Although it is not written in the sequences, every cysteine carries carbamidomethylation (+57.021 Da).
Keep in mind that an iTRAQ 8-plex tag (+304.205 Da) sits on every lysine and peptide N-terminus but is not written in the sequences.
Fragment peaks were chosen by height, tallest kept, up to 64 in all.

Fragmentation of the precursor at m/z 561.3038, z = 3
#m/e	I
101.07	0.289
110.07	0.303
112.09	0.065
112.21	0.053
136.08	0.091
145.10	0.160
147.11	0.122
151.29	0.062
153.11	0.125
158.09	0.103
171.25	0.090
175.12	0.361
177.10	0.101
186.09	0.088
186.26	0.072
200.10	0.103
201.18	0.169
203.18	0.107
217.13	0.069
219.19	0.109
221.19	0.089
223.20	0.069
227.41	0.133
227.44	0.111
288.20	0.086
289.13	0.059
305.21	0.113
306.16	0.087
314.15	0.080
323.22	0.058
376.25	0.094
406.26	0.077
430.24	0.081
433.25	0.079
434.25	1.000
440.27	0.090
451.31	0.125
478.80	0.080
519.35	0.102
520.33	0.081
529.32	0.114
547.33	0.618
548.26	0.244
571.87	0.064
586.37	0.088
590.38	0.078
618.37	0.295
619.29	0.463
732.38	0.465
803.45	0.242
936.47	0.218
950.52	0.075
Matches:
1. ELAQGFLANQMR, very high
PTMs: only the fixed ones
Chemical formula: C66[13C]7H120N21[15N]O21S
Theoretical neutral mass: 1680.8924 Da
Mass error: -1.7 ppm
Intensity explained: 63%
Bonds covered: 10 of 11
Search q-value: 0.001
Order not fixed by the main ion series: N9-Q10
Ion assignments: immonium Q at 101.07; immonium R-17 at 112.09; y_1-17 at 158.09; y_1 at 175.12; int QG at 186.09; int AQ at 200.10; y_2-17 at 289.13; cleaved tag at 305.21; y_2 at 306.16; a_1 at 406.26; b_1 at 434.25; a_2 at 519.35; b_2-18 at 529.32; b_2 at 547.33; y_4 at 548.26; a_3 at 590.38; b_3 at 618.37; y_5 at 619.29; y_6 at 732.38; b_5 at 803.45; y_8 at 936.47; b_6 at 950.52

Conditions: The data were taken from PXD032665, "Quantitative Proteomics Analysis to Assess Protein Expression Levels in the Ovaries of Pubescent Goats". Sample source (organism): Capra hircus. Sample details: strain: Anhui white goat; material: ovary; itraq mix: prepubertal and pubertal ovaries. The protease used was trypsin. Spectra from Q Exactive HF.